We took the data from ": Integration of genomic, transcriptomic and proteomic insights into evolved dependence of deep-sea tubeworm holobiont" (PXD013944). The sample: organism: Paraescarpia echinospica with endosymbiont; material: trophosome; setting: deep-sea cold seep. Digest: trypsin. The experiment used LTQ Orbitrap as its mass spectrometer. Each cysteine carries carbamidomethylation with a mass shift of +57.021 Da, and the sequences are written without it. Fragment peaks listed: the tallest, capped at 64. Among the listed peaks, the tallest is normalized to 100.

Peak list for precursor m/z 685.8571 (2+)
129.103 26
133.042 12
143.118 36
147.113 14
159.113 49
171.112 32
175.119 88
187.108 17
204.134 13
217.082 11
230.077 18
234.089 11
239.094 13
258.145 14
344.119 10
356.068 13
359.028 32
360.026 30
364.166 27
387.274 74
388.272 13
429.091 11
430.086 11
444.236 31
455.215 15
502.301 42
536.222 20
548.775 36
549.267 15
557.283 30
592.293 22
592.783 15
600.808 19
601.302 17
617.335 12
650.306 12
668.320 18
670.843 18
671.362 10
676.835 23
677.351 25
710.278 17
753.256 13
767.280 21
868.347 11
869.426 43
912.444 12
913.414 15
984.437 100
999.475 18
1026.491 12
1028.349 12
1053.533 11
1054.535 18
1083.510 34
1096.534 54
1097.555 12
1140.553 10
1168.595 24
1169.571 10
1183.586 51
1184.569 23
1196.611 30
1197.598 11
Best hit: AVSPENRDDVIR [99%]
Modified residues: none
Formula: C56H95N19O21
Precursor error: +3.4 ppm
Share of listed intensity explained: 58%
Bonds covered: 8 of 11
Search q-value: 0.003
Residues whose order the peaks leave open: A1-V2, P4-E5, N6-R7
Fragment assignments:
143.118	a2
159.113	int(VS-CO)
171.112	b2
175.119	y1
187.108	int(VS)
258.145	b3
387.274	y3
444.236	y7^2
502.301	y4
548.775	y9-NH3^2
557.283	y9^2
592.293	y10-NH3^2
600.808	y10^2
617.335	y5
677.351	prec-NH3^2
869.426	b8
984.437	b9
999.475	y8-NH3
1083.510	b10
1096.534	y9-NH3
1168.595	a11
1183.586	y10-NH3
1196.611	b11